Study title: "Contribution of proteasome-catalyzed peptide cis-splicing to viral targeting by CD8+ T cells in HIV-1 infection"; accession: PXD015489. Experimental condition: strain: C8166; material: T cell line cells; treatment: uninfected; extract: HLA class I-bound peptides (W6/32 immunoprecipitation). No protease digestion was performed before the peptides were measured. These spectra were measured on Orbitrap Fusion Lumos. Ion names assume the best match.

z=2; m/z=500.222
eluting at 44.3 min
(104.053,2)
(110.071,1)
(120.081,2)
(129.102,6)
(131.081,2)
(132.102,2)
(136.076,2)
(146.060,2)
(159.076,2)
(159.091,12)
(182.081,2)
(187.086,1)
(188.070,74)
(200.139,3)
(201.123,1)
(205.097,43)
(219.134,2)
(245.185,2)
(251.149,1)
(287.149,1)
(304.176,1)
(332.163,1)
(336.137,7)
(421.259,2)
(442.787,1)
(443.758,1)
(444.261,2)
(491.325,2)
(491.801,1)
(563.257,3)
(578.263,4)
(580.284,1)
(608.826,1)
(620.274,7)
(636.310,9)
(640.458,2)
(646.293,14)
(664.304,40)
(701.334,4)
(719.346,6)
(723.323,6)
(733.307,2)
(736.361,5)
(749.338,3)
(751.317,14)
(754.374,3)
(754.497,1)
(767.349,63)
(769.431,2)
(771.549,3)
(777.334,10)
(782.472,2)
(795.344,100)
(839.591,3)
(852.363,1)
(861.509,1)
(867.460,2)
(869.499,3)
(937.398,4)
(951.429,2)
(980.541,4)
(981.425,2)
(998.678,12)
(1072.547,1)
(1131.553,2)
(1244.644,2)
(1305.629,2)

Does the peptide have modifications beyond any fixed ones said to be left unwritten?
No modification to report.

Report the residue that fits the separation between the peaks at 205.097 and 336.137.
The two peaks differ by 131.040; this matches methionine (M), residue mass 131.040.

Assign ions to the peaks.
y1 +W = 205.097, y2 +M = 336.137, y7 = 852.363, b2 +FR = 304.176, b5 +DSG = 563.257, b6 +T = 664.304, b7 +M = 795.344, y1-H2O = 187.086, b2-NH3 = 287.149, b6-H2O = 646.293, b7-H2O = 777.334, a6 = 636.310, a7 = 767.349, int(GT-CO) = 131.081, int(GT) = 159.076, imm(M) = 104.053, imm(F) = 120.081, imm(W) = 159.091

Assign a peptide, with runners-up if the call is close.
FRDSGTMW
Confidence: 0.99

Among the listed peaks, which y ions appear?
y1, y2 and y7.